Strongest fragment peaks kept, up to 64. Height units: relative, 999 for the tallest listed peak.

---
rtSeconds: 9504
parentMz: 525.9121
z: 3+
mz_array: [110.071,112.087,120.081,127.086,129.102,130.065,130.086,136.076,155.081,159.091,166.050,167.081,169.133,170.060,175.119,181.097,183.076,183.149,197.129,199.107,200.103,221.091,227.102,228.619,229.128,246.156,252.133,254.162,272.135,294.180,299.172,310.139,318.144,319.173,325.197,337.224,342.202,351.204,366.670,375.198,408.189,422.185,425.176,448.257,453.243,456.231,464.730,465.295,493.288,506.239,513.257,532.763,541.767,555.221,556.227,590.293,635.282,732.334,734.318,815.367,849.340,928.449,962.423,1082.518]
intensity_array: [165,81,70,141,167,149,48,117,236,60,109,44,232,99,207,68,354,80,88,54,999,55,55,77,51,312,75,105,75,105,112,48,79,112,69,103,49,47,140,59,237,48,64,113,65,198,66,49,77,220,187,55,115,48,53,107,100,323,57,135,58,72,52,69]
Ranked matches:
1. AQVPGPLT[Phospho]PEMEAR 0.99
Modified residues: phosphorylation on T8
Elemental formula: C64H107N18O24PS
Theoretical neutral mass: 1574.7164 Da
Bonds covered: 9 of 13
Protein match: tRNA endonuclease ANKZF1 (ANKZF1, Q9H8Y5)
Location: 600-613
Organism: Homo sapiens
Fragment ions:
* 175.119 = y1 +R
* 246.156 = y2 +A
* 375.198 = y3 +E
* 506.239 = y4 +M
* 635.282 = y5 +E
* 318.144 = y5^2+
* 732.334 = y6 +P
* 366.670 = y6^2+
* 200.103 = b2 +AQ
* 299.172 = b3 +V
* 453.243 = b5 +PG
* 229.128 = y2-NH3
* 815.367 = y7-H3PO4
* 408.189 = y7-H3PO4^2+
* 928.449 = y8-H3PO4
* 464.730 = y8-H3PO4^2+
* 513.257 = y9-H3PO4^2+
* 541.767 = y10-H3PO4^2+
* 590.293 = y11-H3PO4^2+
* 183.076 = b2-NH3
* 127.086 = internal PG-CO
* 155.081 = internal PG
* 169.133 = internal VP-CO
* 197.129 = internal VP
* 199.107 = internal PE-CO
* 227.102 = internal PE
* 252.133 = internal PGP
* 351.204 = internal VPGP
* 112.087 = imm. R-NH3

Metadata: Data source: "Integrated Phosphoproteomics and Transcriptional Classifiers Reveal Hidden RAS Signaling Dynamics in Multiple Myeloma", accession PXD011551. This sample is of Homo sapiens origin. The sample: health: multiple myeloma; strain: AMO-1; extract: phosphopeptide enrichment (Fe3+-IMAC). The peptides come from proteins digested with trypsin. For these measurements the instrument was Q Exactive Plus and fragmentation was done by HCD.